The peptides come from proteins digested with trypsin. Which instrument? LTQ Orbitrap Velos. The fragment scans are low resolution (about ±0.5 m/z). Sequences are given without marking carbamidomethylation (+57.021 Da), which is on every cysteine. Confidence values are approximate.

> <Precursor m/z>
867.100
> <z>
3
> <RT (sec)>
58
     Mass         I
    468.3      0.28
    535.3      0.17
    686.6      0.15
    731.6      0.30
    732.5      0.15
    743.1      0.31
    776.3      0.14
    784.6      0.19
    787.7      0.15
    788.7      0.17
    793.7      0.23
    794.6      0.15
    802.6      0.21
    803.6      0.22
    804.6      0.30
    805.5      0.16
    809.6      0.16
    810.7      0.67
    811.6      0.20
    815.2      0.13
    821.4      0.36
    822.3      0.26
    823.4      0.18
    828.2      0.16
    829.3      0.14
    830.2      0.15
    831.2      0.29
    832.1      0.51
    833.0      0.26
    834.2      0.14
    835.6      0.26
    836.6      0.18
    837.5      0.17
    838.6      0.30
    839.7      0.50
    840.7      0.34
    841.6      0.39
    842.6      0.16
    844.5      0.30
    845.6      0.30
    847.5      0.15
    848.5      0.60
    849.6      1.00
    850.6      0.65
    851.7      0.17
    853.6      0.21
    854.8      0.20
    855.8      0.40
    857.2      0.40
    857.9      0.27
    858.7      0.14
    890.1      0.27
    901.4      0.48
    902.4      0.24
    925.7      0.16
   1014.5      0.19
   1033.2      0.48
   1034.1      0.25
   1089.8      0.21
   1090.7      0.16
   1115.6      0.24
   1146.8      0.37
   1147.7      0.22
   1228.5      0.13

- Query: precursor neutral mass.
  Computed: 2598.278 Da. Method: (m/z − 1.00728) × 3.

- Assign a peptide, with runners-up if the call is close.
  GIHNLSQAPHGCVLTIGNFDGVHR
ID confidence: confident, 99%

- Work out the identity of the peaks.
  - y4, 468.3
- y7 +NFD, 844.5
- y8 +G, 901.4
- y9 +I, 1014.5
- y10 +T, 1115.6
- y11 +L, 1228.5
- y15^2, 841.6
- y16^2 +P, 890.1
- y17^2 +A, 925.7
- y19^2 +SQ, 1033.2
- y20^2 +L, 1089.8
- y21^2 +N, 1146.8
- y22^3 +H, 810.7
- y23^3 +I, 848.5
- b5, 535.3
- b8 +SQA, 821.4
- b13^2, 686.6
- b14^2 +L, 743.1
- b15^2 +T, 793.7
- y8 iso1, 902.4

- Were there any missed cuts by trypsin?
  There are none.

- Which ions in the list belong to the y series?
  y4, y7, y8, y9, y10, y11, y15, y16, y17, y19, y20, y21, y22 and y23.

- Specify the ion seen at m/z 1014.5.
  m/z: 1014.5 | Ion: y9 | Description: the last 9 residues (IGNFDGVHR), charge 1+